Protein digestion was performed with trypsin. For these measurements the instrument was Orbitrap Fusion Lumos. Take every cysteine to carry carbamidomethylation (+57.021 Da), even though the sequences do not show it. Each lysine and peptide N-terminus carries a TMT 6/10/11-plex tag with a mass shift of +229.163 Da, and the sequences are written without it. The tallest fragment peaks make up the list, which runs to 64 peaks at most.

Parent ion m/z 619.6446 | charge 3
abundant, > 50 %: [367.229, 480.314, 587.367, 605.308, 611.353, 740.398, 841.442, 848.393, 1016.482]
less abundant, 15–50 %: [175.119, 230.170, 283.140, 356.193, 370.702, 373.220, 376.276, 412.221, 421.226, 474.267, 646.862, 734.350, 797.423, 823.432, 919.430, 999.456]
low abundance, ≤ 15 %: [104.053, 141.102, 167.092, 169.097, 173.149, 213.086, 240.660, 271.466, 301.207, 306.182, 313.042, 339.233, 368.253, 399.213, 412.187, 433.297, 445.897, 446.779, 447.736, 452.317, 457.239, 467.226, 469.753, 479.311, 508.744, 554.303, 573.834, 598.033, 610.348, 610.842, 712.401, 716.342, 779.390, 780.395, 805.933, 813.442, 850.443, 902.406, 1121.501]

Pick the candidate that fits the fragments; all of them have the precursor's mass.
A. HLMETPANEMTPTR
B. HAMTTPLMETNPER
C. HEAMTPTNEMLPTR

Choose A, HLMETPANEMTPTR. Count of matched b and y ions: 19 for A, 2 for B and 3 for C.

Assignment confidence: confident, 99%
Ions assigned:
immonium M: 104.053
int. PA-CO: 141.102
int. PA: 169.097
y1: 175.119
cleaved tag: 230.170
b2(2+): 240.660
int. PAN: 283.140
b3(2+): 306.182
a1: 339.233
y3-NH3: 356.193
b1: 367.229
b4(2+): 370.702
y3: 373.220
b5-H2O(2+): 412.221
b5(2+): 421.226
a2: 452.317
y4-NH3: 457.239
b6(2+): 469.753
y4: 474.267
b2: 480.314
y9(2+): 508.744
y5: 605.308
b3: 611.353
a4: 712.401
y6-H2O: 716.342
y6: 734.350
b4: 740.398
b5-H2O: 823.432
b5: 841.442
y7: 848.393
y8-NH3: 902.406
y8: 919.430
y9-NH3: 999.456
y9: 1016.482